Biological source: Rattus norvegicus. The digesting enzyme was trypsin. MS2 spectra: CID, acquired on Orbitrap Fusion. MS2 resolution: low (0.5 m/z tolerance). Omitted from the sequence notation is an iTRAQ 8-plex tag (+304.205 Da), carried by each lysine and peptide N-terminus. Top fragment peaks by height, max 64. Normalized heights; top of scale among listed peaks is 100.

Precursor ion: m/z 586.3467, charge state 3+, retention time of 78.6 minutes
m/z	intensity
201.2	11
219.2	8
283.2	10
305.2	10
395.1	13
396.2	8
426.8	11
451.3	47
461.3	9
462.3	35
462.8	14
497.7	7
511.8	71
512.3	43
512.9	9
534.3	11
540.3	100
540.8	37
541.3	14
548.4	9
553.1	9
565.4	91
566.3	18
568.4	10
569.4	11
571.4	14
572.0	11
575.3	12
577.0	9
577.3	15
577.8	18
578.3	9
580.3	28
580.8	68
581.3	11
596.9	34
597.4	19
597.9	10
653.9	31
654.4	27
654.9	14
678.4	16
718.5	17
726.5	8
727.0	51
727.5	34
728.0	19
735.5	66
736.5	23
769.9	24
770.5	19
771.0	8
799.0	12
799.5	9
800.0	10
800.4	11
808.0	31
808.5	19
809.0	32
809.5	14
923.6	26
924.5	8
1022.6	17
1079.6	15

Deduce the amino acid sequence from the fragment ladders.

For precursor m/z 586.3467 and charge 3+: neutral mass 1756.018 Da.

The y-ion series, read from the C-terminus, with a start of 19.018 (water plus a proton):
y1 451.3: +432.3 = K(+304.21)
y2 565.4: +114.1 = N
y3 678.4: +113.0 = L/I
y4 735.5: +57.1 = G
Step from the last y ion to MH+: 1021.5 = a gap of unknown composition

b ions in order from the N-terminus, measured from a proton (1.007):
b1 461.3: +460.3 = R with the terminal +304.21
b ion 923.6: +462.3 = a gap of unknown composition
b ion 1022.6: +99.0 = V
b ion 1079.6: +57.0 = G
MH+ - H2O - last b ion: 659.4 = a gap of unknown composition

From these steps alone: R[gap 462.3]VGLNK. Each L may be isoleucine.

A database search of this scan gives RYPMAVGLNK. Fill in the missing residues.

YPMA accounts for the 462.3 gap (calc. 462.194).
Whole peptide: calculated 1756.028 Da, measured 1756.018.

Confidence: very high, 99%
Annotation: 426.8 = b4++, 451.3 = y1, 461.3 = b1, 462.3 = b5++, 511.8 = b6++, 540.3 = b7++, 548.4 = y2-NH3, 565.4 = y2, 566.3 = y2 isotope, 580.8 = p-H2O+++, 596.9 = b8++, 653.9 = b9++, 678.4 = y3, 718.5 = y4-NH3, 735.5 = y4, 736.5 = y4 isotope, 923.6 = b5, 924.5 = b5 isotope, 1022.6 = b6, 1079.6 = b7